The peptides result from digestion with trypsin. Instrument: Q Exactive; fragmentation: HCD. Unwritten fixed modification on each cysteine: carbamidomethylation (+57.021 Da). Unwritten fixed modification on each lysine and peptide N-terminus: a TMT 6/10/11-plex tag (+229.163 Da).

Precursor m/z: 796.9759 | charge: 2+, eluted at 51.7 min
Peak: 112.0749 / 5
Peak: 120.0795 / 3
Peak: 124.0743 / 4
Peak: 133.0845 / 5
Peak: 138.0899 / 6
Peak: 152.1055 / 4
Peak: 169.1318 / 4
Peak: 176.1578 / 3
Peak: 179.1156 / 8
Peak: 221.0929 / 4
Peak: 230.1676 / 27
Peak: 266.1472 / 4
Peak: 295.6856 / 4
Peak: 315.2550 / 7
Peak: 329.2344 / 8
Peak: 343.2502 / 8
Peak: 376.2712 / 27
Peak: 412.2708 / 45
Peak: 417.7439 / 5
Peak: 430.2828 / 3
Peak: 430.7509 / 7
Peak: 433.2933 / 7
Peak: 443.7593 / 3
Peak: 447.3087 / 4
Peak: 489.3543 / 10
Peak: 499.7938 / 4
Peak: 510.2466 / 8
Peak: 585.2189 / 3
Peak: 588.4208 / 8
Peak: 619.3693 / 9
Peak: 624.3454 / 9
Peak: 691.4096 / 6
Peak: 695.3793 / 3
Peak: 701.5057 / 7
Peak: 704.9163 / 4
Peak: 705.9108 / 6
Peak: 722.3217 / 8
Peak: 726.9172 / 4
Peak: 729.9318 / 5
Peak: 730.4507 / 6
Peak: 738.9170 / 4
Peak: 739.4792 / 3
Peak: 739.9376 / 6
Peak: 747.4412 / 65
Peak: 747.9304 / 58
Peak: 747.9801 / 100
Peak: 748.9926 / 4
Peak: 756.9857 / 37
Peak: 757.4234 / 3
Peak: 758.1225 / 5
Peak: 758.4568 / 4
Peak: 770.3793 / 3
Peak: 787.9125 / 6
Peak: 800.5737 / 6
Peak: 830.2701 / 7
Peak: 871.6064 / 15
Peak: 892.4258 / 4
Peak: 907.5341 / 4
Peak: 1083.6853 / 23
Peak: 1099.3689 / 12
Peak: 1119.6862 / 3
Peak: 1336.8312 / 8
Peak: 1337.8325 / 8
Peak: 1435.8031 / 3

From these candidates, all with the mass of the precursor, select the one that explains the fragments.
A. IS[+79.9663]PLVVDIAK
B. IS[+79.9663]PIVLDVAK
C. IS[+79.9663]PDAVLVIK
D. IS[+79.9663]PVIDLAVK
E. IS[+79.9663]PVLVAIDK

C, namely IS[+79.9663]PDAVLVIK. Series b and y, matched ions: 5 for A, 5 for B, 11 for C, 4 for D and 4 for E.

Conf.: near certain
Identified fragments: 376.2712 y1 | 489.3543 y2 | 588.4208 y3 | 701.5057 y4 | 800.5737 y5 | 871.6064 y6 | 1083.6853 y8 | 343.2502 b1 | 510.2466 b2 | 722.3217 b4 | 892.4258 b6 | 412.2708 b2-H3PO4 | 624.3454 b4-H3PO4 | 695.3793 b5-H3PO4 | 907.5341 b7-H3PO4 | 1119.6862 b9-H3PO4 | 315.2550 a1 | 747.9801 precursor-H3PO4^2 | 230.1676 whole tag